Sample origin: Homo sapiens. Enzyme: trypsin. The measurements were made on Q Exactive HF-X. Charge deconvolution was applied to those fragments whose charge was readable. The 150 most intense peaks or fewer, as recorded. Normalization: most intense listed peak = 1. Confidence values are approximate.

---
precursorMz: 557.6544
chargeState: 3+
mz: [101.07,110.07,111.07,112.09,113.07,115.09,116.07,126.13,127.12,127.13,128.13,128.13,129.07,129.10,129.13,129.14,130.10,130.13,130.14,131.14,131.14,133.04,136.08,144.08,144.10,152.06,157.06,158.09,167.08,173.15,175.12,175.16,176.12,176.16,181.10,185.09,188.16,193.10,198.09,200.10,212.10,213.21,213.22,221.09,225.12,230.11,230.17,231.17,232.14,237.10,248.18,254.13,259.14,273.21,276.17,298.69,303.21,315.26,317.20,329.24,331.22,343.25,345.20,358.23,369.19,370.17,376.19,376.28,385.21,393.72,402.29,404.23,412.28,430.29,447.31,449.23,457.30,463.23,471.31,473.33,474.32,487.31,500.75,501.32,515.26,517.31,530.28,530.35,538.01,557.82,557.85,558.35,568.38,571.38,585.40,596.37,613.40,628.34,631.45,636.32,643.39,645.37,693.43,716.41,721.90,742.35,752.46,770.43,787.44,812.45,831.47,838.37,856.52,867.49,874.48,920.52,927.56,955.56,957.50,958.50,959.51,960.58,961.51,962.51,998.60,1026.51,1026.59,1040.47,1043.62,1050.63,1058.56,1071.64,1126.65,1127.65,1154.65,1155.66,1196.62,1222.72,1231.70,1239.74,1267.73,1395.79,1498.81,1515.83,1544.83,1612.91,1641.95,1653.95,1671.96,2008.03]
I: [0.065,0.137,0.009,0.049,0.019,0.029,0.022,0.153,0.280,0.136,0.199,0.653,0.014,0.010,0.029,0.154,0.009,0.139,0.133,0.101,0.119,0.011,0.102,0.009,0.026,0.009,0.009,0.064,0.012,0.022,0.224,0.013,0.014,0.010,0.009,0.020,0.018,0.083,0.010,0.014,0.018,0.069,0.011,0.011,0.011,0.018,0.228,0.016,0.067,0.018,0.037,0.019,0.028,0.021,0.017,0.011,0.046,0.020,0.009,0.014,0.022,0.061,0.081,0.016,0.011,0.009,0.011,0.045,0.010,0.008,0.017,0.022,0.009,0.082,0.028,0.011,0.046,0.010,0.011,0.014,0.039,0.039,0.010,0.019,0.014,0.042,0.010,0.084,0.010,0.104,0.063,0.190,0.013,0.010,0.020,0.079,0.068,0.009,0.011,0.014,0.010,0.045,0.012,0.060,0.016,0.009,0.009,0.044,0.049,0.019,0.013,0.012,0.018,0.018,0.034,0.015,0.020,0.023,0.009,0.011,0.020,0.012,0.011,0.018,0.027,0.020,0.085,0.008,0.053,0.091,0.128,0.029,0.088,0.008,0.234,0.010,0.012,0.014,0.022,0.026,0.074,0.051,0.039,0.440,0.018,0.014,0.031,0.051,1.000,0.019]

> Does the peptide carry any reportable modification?
Yes. What should be reported: a TMT 6/10/11-plex tag on the N-terminus.

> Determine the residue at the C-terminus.
The residue is arginine (R).

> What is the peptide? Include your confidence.
(tmt)-LNRPSSAAQLQTR
ID confidence: 99%
Lower-ranked matches: n/a

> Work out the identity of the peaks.
  101.07 imm(Q)
  112.09 imm(R-NH3)
  126.13 reporter
  127.12 reporter
  127.13 reporter
  128.13 reporter
  128.13 reporter
  129.13 reporter
  129.14 reporter
  130.13 reporter
  130.14 reporter
  131.14 reporter
  131.14 reporter
  158.09 y1-NH3
  175.12 y1
  176.12 y1 M+1
  212.10 internal SAA-H2O
  230.11 internal SAA
  230.17 whole tag
  231.17 whole tag M+1
  259.14 y2-NH3
  276.17 y2
  298.69 b3-NH3²⁺
  315.26 a1
  343.25 b1
  404.23 y3
  457.30 b2
  517.31 y4
  585.40 a3
  596.37 b3-NH3
  613.40 b3
  628.34 y5-NH3
  645.37 y5
  693.43 b4-NH3
  716.41 y6
  787.44 y7
  867.49 b6-NH3
  874.48 y8
  927.56 a7
  955.56 b7
  961.51 y9
  998.60 a8
  1026.59 b8
  1058.56 y10
  1126.65 a9
  1127.65 a9 M+1
  1154.65 b9
  1155.66 b9 M+1
  1239.74 a10
  1267.73 b10
  1395.79 b11